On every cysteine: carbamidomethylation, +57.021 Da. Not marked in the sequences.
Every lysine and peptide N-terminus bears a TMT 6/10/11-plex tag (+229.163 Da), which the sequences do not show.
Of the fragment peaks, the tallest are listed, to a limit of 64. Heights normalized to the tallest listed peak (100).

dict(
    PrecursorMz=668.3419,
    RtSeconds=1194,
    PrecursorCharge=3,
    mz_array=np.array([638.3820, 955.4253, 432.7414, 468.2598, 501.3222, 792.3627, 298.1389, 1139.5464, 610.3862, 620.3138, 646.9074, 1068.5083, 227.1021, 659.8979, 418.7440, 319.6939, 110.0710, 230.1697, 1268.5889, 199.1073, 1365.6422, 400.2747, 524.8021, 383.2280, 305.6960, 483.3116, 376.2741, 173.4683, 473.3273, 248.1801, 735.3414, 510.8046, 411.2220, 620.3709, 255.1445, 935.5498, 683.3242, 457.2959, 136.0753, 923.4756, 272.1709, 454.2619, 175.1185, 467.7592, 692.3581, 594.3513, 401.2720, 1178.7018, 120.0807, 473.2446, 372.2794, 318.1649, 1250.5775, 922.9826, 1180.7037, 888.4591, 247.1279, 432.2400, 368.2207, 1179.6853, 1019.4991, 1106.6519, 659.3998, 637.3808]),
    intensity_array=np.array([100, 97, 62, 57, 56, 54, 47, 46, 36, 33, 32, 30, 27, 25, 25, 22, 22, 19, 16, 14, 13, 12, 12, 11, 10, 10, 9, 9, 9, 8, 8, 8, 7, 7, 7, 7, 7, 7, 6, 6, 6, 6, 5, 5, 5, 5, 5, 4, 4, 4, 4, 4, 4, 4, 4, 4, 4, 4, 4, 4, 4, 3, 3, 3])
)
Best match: GLTHPEAIYGDFNSPR (99%)
Modifications: only the fixed ones | Elemental formula: C87[13C]4H136N23[15N]O27 | Theoretical neutral mass: 2002.0111 Da | Cleavages seen: 13 of 15 | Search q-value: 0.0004 | Protein: ubiquitinyl hydrolase 1 (CTHT_0063590, G0SEF8) | Residues: 785-800 | Organism: Chaetomium thermophilum | Measured neutral mass: 2002.004 Da | Stretches of unproven order: G1-L2, N13-S14
Ion assignments: y1 at 175.1185; y2 at 272.1709; y4 at 473.2446; y5 at 620.3138; y6 at 735.3414; y7 at 792.3627; y8 at 955.4253; y9 at 1068.5083; y10 at 1139.5464; y11 at 1268.5889; y12 at 1365.6422; y12²⁺ at 683.3242; b2 at 400.2747; b3 at 501.3222; b4 at 638.3820; b4²⁺ at 319.6939; b5²⁺ at 368.2207; b6²⁺ at 432.7414; b7²⁺ at 468.2598; b8²⁺ at 524.8021; b11²⁺ at 692.3581; y2-NH3 at 255.1445; y11-H2O at 1250.5775; b3-H2O at 483.3116; b4-H2O at 620.3709; a2 at 372.2794; a3 at 473.3273; a4 at 610.3862; int. PE-CO at 199.1073; int. PE at 227.1021; int. PEA at 298.1389; int. PEAI at 411.2220; Imm-H at 110.0710; Imm-F at 120.0807; Imm-Y at 136.0753; cleaved tag at 230.1697

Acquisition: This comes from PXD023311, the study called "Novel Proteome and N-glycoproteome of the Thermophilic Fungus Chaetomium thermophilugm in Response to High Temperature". The sample was sourced from Thermochaetoides thermophila. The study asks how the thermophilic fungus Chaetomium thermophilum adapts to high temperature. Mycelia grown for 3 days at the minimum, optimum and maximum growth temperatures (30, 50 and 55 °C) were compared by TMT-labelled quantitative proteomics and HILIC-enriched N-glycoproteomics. The sample: strain: CGMCC 3.17990; material: mycelium; medium: CCM medium; time: 3 days growth; temperature: 30, 50 and 55 °C mixed in one TMT set; fraction: 2. Digestion protease: trypsin. Spectra were acquired by HCD fragmentation; the instrument was Q Exactive Plus.